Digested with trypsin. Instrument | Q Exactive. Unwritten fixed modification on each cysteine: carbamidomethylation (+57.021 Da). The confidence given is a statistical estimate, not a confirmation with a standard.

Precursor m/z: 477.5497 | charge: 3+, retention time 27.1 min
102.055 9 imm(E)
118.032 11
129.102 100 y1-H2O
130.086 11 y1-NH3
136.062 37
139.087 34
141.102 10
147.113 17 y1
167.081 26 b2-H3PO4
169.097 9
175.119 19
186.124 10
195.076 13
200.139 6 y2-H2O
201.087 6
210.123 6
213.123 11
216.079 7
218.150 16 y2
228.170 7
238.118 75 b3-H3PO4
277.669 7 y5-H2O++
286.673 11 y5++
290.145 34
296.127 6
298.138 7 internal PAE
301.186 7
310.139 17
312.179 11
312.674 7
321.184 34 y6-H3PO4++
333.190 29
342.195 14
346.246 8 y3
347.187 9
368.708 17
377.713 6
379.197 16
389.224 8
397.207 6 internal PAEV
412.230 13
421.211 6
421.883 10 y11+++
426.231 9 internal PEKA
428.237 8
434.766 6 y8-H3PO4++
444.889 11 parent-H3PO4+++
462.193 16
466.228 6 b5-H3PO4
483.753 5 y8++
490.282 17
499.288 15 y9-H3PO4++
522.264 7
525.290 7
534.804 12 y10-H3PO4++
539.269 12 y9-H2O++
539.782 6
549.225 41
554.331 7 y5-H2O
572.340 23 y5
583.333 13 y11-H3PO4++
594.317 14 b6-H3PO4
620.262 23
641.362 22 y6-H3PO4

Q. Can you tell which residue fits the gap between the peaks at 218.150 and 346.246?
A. Measured gap 128.096 versus residue mass 128.095: a match to lysine (K).

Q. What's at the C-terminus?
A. Lysine [K].

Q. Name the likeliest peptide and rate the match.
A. S(ph)PAEVKS(ph)PEKAK
Posterior probability: 99%